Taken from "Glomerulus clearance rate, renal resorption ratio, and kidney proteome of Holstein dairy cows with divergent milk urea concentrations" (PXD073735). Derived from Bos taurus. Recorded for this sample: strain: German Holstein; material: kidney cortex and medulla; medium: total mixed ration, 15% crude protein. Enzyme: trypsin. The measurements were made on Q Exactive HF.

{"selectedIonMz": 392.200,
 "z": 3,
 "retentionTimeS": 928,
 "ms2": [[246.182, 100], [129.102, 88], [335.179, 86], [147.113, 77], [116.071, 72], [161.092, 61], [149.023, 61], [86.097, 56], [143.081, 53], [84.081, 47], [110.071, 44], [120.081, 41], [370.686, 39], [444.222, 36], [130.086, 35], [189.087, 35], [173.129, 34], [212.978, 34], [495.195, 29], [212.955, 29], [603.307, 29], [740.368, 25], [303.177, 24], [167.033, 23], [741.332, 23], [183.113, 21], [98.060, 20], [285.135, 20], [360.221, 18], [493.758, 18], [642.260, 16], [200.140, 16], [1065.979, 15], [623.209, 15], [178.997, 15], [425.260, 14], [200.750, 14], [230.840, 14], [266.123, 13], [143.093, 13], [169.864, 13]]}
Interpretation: STVFHQNDVK
Certainty: 99%
Other possibilities: none
Mods: none; Formula: C51H79N15O17; Calculated mass: 1173.5778 Da; Matched intensity: 49%; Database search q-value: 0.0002
Fragment annotation: {"y2": 246.182, "y1-H2O": 129.102, "y1": 147.113, "a2": 161.092, "imm. K-NH3": 84.081, "imm. H": 110.071, "imm. F": 120.081, "y6²⁺": 370.686, "y7²⁺": 444.222, "y1-NH3": 130.086, "b2": 189.087, "internal HQND": 495.195, "y5": 603.307, "y6": 740.368, "y8²⁺": 493.758}